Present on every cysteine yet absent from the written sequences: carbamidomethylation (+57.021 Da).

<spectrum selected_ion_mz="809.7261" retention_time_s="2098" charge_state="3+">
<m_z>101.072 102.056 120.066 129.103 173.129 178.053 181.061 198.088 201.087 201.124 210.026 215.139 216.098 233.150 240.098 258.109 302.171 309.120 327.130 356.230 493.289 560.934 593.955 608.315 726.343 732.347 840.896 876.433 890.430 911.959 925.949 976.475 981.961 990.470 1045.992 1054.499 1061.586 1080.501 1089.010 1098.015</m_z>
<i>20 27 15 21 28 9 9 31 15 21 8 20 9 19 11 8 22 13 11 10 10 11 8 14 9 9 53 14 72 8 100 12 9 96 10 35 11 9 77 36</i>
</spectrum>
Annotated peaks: 120.07 y1; 233.15 y2; 876.43 y8; 356.23 b3; 493.29 b4; 608.32 b5; 840.90 b14 2+; 890.43 b15 2+; 925.95 b16 2+; 990.47 b17 2+; 1054.50 b18 2+; 1098.02 b19 2+; 102.06 y1-H2O; 215.14 y2-H2O; 302.17 y3-H2O; 732.35 b12-NH3 2+; 981.96 b17-NH3 2+; 1045.99 b18-NH3 2+; 1089.01 b19-H2O 2+; 173.13 internal-SL-CO; 198.09 internal-QS-H2O; 201.09 internal-AE; 201.12 internal-SL; 216.10 internal-QS; 240.10 internal-EQ-H2O; 258.11 internal-EQ; 101.07 Q immonium
Suggested sequence: KVQHDLEESEERAEVAEQSLT [high, 99%]
Molecular formula: C100H163N29O41 | Calculated mass: 2426.1561 Da | Cleavages seen: 11 of 20 | Residues the ladder does not order: K1-Q3, L6-A13

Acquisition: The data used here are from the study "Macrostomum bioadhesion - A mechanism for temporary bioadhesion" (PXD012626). This one is from Macrostomum lignano. Proteolytic enzyme: Lys-N. Spectra were acquired by HCD fragmentation; the instrument was Q Exactive.